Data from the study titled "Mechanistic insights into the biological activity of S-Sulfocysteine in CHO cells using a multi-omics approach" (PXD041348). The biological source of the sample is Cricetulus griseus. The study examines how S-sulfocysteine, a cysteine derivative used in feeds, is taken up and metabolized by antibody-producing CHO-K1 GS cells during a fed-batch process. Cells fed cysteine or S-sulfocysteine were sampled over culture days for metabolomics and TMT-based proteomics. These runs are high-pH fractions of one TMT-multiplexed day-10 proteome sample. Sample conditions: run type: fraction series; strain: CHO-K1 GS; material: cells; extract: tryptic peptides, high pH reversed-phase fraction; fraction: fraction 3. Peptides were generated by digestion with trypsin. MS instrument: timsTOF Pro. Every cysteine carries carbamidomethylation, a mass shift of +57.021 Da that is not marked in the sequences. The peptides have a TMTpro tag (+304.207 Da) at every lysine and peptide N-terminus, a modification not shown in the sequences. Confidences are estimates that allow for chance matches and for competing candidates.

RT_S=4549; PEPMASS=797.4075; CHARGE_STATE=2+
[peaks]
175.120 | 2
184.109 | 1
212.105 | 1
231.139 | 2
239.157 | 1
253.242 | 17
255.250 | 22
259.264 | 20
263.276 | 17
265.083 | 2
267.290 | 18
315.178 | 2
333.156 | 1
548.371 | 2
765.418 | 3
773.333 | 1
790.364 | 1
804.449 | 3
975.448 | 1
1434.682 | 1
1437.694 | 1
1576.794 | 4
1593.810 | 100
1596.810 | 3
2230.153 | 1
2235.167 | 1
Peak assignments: 175.120 -> y1 +R; 790.364 -> y6; 975.448 -> y8 +GQ; 804.449 -> b5; 773.333 -> y6-NH3; 1593.810 -> precursor
Top hit: NLSGQPNFPCR, 0.90
Elemental formula: C62[13C]7H109N19[15N]2O20S; Cleavages seen: 3 of 10; Residues the ladder does not order: N1-S3, G4-Q5, P6-C10